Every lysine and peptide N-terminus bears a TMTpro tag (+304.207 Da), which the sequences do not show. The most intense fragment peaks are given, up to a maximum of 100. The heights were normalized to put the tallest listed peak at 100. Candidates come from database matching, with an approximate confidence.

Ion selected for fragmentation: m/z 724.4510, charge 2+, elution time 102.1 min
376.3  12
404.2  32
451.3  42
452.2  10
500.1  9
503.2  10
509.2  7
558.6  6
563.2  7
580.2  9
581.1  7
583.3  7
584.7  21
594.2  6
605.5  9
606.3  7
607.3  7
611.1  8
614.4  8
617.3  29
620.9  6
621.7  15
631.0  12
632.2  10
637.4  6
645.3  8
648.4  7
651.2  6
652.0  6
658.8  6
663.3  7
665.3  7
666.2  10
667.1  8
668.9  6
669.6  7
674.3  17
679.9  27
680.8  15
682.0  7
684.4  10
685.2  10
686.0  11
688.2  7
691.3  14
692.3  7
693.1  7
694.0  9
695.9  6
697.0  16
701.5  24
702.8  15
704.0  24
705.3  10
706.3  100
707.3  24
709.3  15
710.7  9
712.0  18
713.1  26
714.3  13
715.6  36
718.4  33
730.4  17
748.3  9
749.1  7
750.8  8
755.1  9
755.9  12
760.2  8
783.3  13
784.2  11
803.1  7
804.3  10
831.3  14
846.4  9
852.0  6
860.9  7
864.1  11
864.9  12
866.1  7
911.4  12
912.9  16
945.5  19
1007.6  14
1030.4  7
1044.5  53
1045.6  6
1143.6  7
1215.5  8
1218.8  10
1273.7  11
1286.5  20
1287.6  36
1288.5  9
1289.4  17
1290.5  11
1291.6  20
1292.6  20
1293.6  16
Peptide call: VVNIPSFIVR
Confidence: confident
Other possibilities: none close
Elemental formula: C62[13C]7H115N15[15N]2O16 | Matched intensity: 19% | Backbone bonds with an ion: 5 of 9 | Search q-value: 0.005 | Protein: Small ribosomal subunit protein uS4 (RPS9, P46781) | Location: 141-150 | Order taken from the database: P5-V9
Annotation:
718.4,y6
945.5,y8 +NI
1044.5,y9 +V
404.2,b1 +V
503.2,b2 +V
617.3,b3 +N
730.4,b4 +I
1273.7,b9
376.3,a1
715.6,precursor-H2O++
1045.6,y9 iso1

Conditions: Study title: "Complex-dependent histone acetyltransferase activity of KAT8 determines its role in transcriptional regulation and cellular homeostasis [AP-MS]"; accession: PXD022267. organism=Homo sapiens. Anti-FLAG M2 immunoprecipitation from THP-1 lysates, on-bead LysC/trypsin digestion, TMTpro 16-plex labelling, high-pH reversed-phase fractionation into superfractions; nanoAcquity UPLC, 50 cm EasySpray column, Orbitrap Fusion Lumos SPS-MS3. Experimental condition: strain: THP-1; material: cells, anti-FLAG immunoprecipitate; treatment: anti-FLAG pull-down; mixed bait: parental, FLAG-KANSL2, FLAG-KANSL3, FLAG-KAT8. The peptides come from proteins digested with trypsin. Acquisition details: instrument Orbitrap Fusion Lumos, fragmentation CID. Fragments were measured at unit resolution, so match them within 0.5 m/z.